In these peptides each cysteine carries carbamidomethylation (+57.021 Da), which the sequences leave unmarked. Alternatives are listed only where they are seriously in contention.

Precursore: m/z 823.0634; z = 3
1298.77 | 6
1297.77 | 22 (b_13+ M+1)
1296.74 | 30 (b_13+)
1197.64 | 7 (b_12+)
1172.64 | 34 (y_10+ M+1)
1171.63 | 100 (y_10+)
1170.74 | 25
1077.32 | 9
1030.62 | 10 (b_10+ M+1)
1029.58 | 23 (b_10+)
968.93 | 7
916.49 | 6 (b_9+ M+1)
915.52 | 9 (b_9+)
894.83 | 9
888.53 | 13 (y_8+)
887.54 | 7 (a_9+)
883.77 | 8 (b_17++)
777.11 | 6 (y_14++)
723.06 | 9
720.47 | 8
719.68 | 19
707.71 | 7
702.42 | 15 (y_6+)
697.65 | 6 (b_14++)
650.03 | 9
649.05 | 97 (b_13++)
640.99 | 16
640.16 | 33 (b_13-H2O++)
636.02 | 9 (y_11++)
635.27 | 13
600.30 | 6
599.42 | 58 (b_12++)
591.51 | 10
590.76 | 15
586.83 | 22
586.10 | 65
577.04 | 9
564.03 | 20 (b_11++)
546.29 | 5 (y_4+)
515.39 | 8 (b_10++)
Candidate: RGNAGDCLANPAVPWGQ[Deamidated]GVEIER - probable, 85%; else none of these - outside chance, 15%
Calculated mass: 2466.1710 Da | Matched intensity: 67% | Backbone bonds with an ion: 9 of 22 | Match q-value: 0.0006

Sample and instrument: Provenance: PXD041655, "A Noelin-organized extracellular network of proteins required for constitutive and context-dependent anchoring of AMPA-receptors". The study covers Mus musculus and Rattus norvegicus. Sample details: method: Orbitrap Elite, nanoLC-MS/MS, CID top-10, positive; genotype: wild type; treatment: affinity purification with anti-GluA1-4 antibody mix. Proteins were subjected to digestion with trypsin. The data were collected using CID fragmentation. Fragment tolerance: 0.5 m/z.